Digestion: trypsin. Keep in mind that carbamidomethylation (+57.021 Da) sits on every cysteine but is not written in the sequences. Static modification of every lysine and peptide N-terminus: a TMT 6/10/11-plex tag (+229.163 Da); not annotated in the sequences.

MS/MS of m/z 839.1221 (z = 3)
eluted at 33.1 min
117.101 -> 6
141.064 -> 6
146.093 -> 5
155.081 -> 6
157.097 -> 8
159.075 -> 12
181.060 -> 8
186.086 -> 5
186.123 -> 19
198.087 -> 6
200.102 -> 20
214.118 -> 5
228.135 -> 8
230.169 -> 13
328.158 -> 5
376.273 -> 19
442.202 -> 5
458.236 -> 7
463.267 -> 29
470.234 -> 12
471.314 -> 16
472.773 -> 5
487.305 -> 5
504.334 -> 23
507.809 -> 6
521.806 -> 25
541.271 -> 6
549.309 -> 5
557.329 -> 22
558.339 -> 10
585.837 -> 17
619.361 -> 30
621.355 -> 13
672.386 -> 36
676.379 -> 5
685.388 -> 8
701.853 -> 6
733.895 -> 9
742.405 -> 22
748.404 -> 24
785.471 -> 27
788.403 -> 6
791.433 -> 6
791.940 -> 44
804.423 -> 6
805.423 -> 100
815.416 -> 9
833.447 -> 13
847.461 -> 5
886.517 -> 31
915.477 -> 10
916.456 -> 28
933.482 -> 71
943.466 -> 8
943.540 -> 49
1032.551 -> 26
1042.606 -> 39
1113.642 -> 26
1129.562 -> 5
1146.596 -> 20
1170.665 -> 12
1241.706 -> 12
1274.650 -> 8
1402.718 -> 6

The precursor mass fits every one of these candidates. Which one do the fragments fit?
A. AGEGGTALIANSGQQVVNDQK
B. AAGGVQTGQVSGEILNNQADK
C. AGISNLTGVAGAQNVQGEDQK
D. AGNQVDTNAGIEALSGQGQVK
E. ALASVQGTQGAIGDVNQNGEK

Option C, AGISNLTGVAGAQNVQGEDQK. Matched b and y ions stand at 3 for A, 1 for B, 22 for C, 2 for D and 2 for E.

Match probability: 99%
Fragment ions: 141.064 int. TG-H2O | 157.097 int. GV | 159.075 int. TG | 186.086 int. QG | 186.123 int. NV-CO | 200.102 int. AQ | 214.118 int. NV | 228.135 int. NL | 230.169 cleaved tag | 376.273 y1+ | 458.236 y6-H2O++ | 470.234 int. QNVQ | 471.314 b3+ | 487.305 y2-NH3+ | 504.334 y2+ | 558.339 b4+ | 619.361 y3+ | 672.386 b5+ | 701.853 y11++ | 748.404 y4+ | 785.471 b6+ | 788.403 y5-NH3+ | 805.423 y5+ | 815.416 y14++ | 833.447 prec-NH3+++ | 886.517 b7+ | 915.477 y6-H2O+ | 916.456 y6-NH3+ | 933.482 y6+ | 943.540 b8+ | 1032.551 y7+ | 1042.606 b9+ | 1113.642 b10+ | 1129.562 y8-NH3+ | 1146.596 y8+ | 1170.665 b11+ | 1241.706 b12+ | 1274.650 y9+ | 1402.718 y11+